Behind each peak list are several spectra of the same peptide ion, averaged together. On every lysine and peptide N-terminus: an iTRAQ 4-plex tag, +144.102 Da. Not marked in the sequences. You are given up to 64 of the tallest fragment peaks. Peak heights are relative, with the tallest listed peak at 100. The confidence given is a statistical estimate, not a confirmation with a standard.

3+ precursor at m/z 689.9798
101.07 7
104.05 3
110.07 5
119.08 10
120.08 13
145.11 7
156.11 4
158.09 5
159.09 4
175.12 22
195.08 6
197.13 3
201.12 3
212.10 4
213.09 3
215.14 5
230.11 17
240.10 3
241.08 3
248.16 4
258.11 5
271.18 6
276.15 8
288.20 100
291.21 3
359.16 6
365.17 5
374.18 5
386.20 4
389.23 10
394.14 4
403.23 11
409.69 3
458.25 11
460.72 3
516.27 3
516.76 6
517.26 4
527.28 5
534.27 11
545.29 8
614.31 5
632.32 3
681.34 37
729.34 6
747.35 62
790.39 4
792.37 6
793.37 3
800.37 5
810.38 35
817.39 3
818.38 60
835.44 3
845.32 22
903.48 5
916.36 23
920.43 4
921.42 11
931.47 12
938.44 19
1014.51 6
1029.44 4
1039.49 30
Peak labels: y1 = 175.12 | y2 = 288.20 | y3 = 403.23 | y4 = 534.27 | y5 = 681.34 | y6 = 810.38 | y7 = 938.44 | y8 = 1039.49 | b1 = 276.15 | b2 = 389.23 | b6 = 845.32 | b7 = 916.36 | b8 = 1029.44 | y1-NH3 = 158.09 | y2-NH3 = 271.18 | y3-NH3 = 386.20 | y6-H2O = 792.37 | y7-H2O = 920.43 | y7-NH3 = 921.42 | y7-H2O++ = 460.72 | b3-H3PO4 = 458.25 | b4-H3PO4 = 545.29 | b5-H3PO4 = 632.32 | b6-H3PO4 = 747.35 | b7-H3PO4 = 818.38 | b8-H3PO4 = 931.47 | a1 = 248.16 | internal-IT-H2O = 197.13 | internal-TQ-H2O = 212.10 | internal-IT = 215.14 | internal-TQ = 230.11 | internal-QE-H2O = 240.10 | internal-QE = 258.11 | internal-TQE = 359.16 | internal-FMD = 394.14 | Q immonium = 101.07 | M immonium = 104.05 | F immonium = 120.08 | cleaved tag = 145.11 | y6-H2O M+1 = 793.37
Ranking: {"MIS(ph)SSDAITQEFMDLR": 0.65, "MISS(ph)SDAITQEFMDLR": 0.20, "MISSS(ph)DAITQEFMDLR": 0.10}

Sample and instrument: The sample originates from Mus musculus. Tandem mass spectra were obtained by HCD.